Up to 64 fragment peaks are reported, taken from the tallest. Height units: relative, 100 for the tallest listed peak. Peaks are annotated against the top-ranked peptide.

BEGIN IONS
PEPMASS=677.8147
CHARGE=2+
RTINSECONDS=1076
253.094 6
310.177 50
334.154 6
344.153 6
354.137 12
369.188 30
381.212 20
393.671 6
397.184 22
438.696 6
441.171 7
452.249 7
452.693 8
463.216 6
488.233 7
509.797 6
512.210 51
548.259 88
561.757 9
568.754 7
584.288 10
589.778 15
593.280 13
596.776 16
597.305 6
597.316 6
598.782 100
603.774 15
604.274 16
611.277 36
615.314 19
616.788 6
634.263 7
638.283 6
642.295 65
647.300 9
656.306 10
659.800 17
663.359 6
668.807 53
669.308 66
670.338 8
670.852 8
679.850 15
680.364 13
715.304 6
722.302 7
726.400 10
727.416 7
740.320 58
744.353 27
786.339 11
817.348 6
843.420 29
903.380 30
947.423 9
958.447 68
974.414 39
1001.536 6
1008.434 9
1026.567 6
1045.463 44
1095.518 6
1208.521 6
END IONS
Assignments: 310.177 [y2+], 381.212 [y3+], 452.249 [y4+], 615.314 [y5+], 744.353 [y6+], 843.420 [y7+], 958.447 [y8+], 1095.518 [y9+], 548.259 [y9++], 598.782 [y10++], 642.295 [y11++], 397.184 [b4+], 512.210 [b5+], 611.277 [b6+], 740.320 [b7+], 903.380 [b8+], 974.414 [b9+], 1045.463 [b10+], 1208.521 [b11+], 589.778 [y10-H2O++], 722.302 [b7-H2O+], 369.188 [a4+], 668.807 [precursor-H2O++], 669.308 [precursor-NH3++], 253.094 [int. HD], 354.137 [int. THD], 441.171 [int. STHD], 463.216 [int. VEYA]
Proposed peptide: ASTHDVEYAAYK
How sure: near certain, 99%
Modifications: none
Chemical formula: C60H87N15O21
Mass error: -3.9 ppm
Matched intensity: 75%
Backbone bonds with an ion: 11 of 11
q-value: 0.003
From protein: GMP synthase [glutamine-hydrolyzing] (guaA, A0A1G5E7M4)
Protein positions: 144-155
Neutral mass: 1353.615 Da
Cleavage: one end was not made by the enzyme
Order not fixed by the main ion series: none

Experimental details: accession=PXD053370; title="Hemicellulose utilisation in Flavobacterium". Sampled organism(s): Flavobacterium sp. F52. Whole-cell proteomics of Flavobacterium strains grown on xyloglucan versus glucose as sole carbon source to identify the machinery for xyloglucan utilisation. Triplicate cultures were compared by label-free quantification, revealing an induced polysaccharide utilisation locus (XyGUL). Sample conditions: strain: DSM2064 (UW101); material: whole cells; medium: minimal A medium with xyloglucan. Digestion was done with trypsin. Spectra from Orbitrap Fusion.